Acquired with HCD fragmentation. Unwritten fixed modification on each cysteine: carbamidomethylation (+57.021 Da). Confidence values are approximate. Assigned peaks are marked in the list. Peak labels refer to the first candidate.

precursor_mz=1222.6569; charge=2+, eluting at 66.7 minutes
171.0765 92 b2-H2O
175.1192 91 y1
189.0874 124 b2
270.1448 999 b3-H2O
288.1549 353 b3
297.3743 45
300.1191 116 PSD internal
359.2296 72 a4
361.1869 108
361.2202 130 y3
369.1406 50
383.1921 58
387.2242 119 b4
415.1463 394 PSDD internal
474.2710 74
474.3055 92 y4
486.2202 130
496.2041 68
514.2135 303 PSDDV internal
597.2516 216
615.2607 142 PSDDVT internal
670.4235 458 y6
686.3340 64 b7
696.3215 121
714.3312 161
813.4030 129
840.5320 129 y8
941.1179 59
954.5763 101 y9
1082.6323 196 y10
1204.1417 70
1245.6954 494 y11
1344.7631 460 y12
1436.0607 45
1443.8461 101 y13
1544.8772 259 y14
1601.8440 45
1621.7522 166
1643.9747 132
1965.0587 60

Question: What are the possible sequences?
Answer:
* STVVPSDDVTVVYQNGLPVISVR, confident, 99%